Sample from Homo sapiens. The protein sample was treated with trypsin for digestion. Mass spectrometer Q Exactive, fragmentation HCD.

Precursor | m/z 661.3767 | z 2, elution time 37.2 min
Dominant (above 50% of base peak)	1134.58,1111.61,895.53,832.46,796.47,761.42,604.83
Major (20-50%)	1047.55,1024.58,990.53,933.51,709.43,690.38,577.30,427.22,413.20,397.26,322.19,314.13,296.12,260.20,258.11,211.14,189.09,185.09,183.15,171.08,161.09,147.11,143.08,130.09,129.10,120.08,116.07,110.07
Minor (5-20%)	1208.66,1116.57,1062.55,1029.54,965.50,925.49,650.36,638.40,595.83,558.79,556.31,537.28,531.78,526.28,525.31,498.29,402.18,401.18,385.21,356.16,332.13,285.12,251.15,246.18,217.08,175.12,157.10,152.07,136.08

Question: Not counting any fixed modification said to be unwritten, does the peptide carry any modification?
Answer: Negative.

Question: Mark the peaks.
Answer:
147.11  y1
260.20  y2
397.26  y3
525.31  y4
638.40  y5
709.43  y6
796.47  y7
895.53  y8
1024.58  y9
1111.61  y10
556.31  y10++
1208.66  y11
604.83  y11++
211.14  b2
427.22  b4
526.28  b5
925.49  b9
1062.55  b10
531.78  b10++
129.10  y1-H2O
130.09  y1-NH3
595.83  y11-H2O++
183.15  a2
498.29  a5
157.10  internal-PS-CO
185.09  internal-PS
189.09  internal-SE-CO
217.08  internal-SE
251.15  internal-HL
296.12  internal-PSE-H2O
314.13  internal-PSE
413.20  internal-PSEV
110.07  imm H

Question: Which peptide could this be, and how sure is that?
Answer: LPSEVSALQHLK
Probability correct: 99%

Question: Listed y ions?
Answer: y1, y2, y3, y4, y5, y6, y7, y8, y9, y10 and y11.

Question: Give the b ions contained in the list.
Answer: b2, b4, b5, b9 and b10.

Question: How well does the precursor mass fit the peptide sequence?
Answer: The theoretical value, m/z 661.3774, yields a relative error of -1.0 ppm.